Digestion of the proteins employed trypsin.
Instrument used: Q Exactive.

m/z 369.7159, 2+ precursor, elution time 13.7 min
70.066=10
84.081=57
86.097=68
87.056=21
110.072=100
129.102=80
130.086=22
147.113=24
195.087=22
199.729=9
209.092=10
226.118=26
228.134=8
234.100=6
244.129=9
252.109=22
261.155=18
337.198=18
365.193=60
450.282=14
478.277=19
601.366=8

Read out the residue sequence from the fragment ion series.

The precursor is at m/z 369.7159, its charge is 2+, and its neutral mass is 737.417 Da.

y ions in order from the C-terminus, measured from water plus a proton (19.018):
y1 147.113: +128.095 = K
y2 261.155: +114.042 = N
y? 601.366: +340.211 = residues not identified by this step
What is left from the last y ion to MH+: 137.06 = H

b ladder (N-terminus first), start = proton (1.007):
b2 195.087: +194.080 = a gap, perhaps G + H
b3 252.109: +57.022 = G
b4 365.193: +113.084 = L/I
b5 478.277: +113.084 = L/I
Delta mass, final b ion to full peptide (MH+ minus water): 242.14 = a gap, perhaps E + L/I, or K + N

Between the cleavages of b 195.087 and y 601.366, by the precursor mass: 57.02 = G

Matched peptide: HGGLINK. Calculated mass: 737.418 Da. The ladders do not distinguish L from I.

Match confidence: 0.99
Peak annotations:
- 84.081: Imm-K-NH3
- 86.097: Imm-L/I
- 87.056: Imm-N
- 110.072: Imm-H
- 129.102: y1-H2O
- 130.086: y1-NH3
- 147.113: y1
- 195.087: b2
- 228.134: int. IN
- 234.100: b3-H2O
- 244.129: y2-NH3
- 252.109: b3
- 261.155: y2
- 337.198: a4
- 365.193: b4
- 450.282: a5
- 478.277: b5
- 601.366: y6